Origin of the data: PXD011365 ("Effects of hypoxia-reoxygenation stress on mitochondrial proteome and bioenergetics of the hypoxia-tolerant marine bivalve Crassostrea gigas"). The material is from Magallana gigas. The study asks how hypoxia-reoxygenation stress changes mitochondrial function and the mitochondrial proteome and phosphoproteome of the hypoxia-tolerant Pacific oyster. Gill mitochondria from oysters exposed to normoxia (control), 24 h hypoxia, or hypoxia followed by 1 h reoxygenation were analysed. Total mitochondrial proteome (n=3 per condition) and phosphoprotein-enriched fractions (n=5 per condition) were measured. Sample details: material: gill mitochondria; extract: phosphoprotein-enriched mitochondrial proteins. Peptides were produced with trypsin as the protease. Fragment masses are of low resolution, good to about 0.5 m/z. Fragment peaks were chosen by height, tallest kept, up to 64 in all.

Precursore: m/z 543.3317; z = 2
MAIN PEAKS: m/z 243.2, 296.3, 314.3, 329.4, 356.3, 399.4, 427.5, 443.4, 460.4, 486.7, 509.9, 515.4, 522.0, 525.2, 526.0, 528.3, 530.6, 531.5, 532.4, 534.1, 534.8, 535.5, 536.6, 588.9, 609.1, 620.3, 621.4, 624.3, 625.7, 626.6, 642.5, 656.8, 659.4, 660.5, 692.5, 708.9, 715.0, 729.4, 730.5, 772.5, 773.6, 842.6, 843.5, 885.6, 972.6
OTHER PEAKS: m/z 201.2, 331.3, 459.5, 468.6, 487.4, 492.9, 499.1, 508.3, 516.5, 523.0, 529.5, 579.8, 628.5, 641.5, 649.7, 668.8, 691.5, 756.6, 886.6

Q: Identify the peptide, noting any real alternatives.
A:
#1 LSLIQAELAK (confidence 99%)

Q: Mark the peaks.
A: {"534.1": "prec-H2O++", "659.4": "y6", "772.5": "y7", "531.5": "y5", "885.6": "y8", "443.4": "y8++", "296.3": "b3-H2O", "427.5": "b4", "399.4": "a4", "460.4": "y4", "532.4": "y5 isotope", "642.5": "y6-NH3", "972.6": "y9", "660.5": "y6 isotope", "314.3": "b3", "773.6": "y7 isotope", "641.5": "y6-H2O", "201.2": "b2", "331.3": "y3", "886.6": "y8 isotope"}

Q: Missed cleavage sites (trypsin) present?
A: It has none.

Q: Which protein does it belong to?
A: ADP-dependent glucokinase (CGI_10013878, K1PHB0), residues 256 to 265; number of other genes with the same peptide: 2.